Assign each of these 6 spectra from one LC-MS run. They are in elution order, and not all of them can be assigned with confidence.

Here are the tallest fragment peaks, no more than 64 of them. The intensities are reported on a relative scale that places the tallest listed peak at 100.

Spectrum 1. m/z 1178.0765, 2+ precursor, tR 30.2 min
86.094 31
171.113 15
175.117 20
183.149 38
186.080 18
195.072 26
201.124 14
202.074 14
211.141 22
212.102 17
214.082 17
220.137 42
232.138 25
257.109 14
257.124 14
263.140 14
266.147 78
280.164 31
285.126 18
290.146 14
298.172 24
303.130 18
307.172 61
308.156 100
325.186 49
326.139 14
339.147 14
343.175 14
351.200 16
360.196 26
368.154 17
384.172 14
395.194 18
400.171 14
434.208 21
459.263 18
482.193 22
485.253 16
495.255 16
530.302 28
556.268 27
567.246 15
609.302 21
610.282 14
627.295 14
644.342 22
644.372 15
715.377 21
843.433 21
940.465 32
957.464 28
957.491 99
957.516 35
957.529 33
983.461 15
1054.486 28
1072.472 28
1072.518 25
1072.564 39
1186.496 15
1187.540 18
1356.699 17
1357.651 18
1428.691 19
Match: NPISGSAVNSAGIDN(deam)NQANAVQGR
Est. probability: 95%
Also possible: NPISGSAVNSAGIDNN(deam)QANAVQGR - 5%
Error: +7.4 ppm
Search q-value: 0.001
Protein: Outer membrane protein (BB406_06475, A0AAE5U887)
Observed mass: 2354.138 Da
Ions assigned for the first candidate:
imm L/I	86.094
internal AV	171.113
y1	175.117
internal PI-CO	183.149
b2-NH3	195.072
internal IS	201.124
internal PI	211.141
b2	212.102
y2	232.138
internal ANA	257.124
internal PIS-H2O	280.164
internal PIS	298.172
internal SGSA	303.130
b3-H2O	307.172
b3-NH3	308.156
b3	325.186
y3-NH3	343.175
y3	360.196
b4-NH3	395.194
y4	459.263
y5	530.302
b6	556.268
b7-H2O	609.302
b7-NH3	610.282
b7	627.295
y6	644.342
y7	715.377
y8	843.433
y9-NH3	940.465
y9	957.491
y10	1072.518
y11	1187.540
y13	1357.651
y14	1428.691

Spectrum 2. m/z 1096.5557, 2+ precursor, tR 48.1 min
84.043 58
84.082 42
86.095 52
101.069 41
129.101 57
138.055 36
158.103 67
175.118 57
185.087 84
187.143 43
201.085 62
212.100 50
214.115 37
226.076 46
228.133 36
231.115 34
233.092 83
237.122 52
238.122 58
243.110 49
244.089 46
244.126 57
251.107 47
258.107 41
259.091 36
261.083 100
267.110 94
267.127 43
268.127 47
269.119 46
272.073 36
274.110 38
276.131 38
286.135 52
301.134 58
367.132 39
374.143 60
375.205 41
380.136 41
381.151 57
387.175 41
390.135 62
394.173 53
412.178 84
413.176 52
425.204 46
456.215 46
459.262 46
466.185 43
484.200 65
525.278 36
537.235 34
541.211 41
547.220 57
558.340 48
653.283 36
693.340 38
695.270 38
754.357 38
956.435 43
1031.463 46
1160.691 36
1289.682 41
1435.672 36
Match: MEEINREEFQEVVVNIGR at M+1
Est. probability: 90%
Also possible: none in contention
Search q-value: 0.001
Protein: Small ribosomal subunit protein uS5 (rpsE, P66572)
Observed mass: 2191.097 Da (M+1 peak)
Ions assigned:
imm E-H2O	84.043
imm L/I	86.095
imm Q	101.069
y1	175.118
a2	233.092
b2	261.083
b3	390.135
y4	459.262
y5	558.340
b8	1031.463
y11	1289.682
b11	1435.672

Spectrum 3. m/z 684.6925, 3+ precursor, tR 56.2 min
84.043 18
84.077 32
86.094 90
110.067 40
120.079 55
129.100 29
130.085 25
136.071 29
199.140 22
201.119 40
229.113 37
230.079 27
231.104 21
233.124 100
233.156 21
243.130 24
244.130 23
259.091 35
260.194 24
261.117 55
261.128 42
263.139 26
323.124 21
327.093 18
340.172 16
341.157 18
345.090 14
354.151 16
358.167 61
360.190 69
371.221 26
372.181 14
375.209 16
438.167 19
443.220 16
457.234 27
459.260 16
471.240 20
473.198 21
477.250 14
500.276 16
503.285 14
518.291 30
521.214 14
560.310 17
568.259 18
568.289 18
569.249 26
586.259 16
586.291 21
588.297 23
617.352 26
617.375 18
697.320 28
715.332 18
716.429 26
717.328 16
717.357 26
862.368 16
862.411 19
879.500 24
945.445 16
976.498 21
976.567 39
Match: N(deam)NDKIEFLTPYVVEEIK
Est. probability: 55%
Also possible: NN(deam)DKIEFLTPYVVEEIK - 40%
Protein: Thioredoxin reductase (trxB, P56431)
Observed mass: 2051.056 Da
Ions assigned for the first candidate:
imm E-H2O	84.043
imm L/I	86.094
imm F	120.079
y1-H2O	129.100
y1-NH3	130.085
b2	230.079
y2	260.194
b3-H2O	327.093
b6 2+	358.167
internal PYV	360.190
y3-H2O	371.221
internal EEI	372.181
internal VVEE	457.234
internal FLTP	459.260
b4	473.198
y4-H2O	500.276
internal IEFL	503.285
y4	518.291
b5-H2O	568.259
b5-NH3	569.249
b5	586.291
y5	617.352
b6-H2O	697.320
b6	715.332
y6	716.429
internal PYVVEE	717.357
b7	862.411
y7	879.500
y8	976.567

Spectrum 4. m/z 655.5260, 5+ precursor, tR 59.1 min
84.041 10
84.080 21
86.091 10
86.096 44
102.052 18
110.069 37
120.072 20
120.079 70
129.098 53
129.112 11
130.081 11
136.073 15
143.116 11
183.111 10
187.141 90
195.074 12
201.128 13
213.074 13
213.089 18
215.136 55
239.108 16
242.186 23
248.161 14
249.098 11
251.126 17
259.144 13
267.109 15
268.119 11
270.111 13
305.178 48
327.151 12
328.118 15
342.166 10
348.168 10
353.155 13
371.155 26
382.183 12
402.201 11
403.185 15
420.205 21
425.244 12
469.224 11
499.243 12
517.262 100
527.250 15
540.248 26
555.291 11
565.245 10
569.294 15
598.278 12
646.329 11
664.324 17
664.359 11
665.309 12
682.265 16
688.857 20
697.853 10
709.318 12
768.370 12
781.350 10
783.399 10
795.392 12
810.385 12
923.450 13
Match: unknown
Observed mass: 3272.594 Da

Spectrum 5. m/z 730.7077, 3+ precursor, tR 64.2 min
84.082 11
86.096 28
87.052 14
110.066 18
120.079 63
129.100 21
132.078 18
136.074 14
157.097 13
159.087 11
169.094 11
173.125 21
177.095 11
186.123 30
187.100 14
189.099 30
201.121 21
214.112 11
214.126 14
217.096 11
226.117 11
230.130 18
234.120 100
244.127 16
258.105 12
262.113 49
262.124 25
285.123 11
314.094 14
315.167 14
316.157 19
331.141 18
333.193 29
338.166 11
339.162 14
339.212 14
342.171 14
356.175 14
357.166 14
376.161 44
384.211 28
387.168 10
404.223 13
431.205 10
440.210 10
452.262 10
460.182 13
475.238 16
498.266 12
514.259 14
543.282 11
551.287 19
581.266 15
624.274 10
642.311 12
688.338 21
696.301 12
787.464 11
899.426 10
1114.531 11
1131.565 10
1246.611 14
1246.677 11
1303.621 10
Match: (cam)-GFNVIGVSIDSEQVHFAWK
Est. probability: 75%
Also possible: none in contention
Observed mass: 2189.101 Da
Ions assigned:
imm K-NH3	84.082
imm L/I	86.096
imm F	120.079
y1-H2O	129.100
internal GVS-H2O	226.117
a2	234.120
internal GVS	244.127
b2	262.113
y2-NH3	316.157
y2	333.193
internal HFA	356.175
b3	376.161
y3	404.223
b4	475.238
y8-NH3 2+	514.259
y4	551.287
y5	688.338
y9-NH3	1114.531
y9	1131.565
y10	1246.611

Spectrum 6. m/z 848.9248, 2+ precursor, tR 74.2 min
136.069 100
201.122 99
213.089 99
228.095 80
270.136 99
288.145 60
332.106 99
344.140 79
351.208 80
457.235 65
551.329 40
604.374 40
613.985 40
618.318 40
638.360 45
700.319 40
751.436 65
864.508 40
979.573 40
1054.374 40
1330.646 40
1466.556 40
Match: GTSEDLDDILSSIFGK
Est. probability: 85%
Also possible: none in contention
Error: +8.7 ppm
Observed mass: 1695.835 Da
Ions assigned:
b3-H2O	228.095
y3	351.208
internal LDDI	457.235
y5	551.329
y6	638.360
y7	751.436
y8	864.508
y9	979.573

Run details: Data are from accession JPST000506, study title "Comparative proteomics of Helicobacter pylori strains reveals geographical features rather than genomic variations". Recorded for this sample: organism: Helicobacter pylori. Enzyme used for proteolysis: trypsin.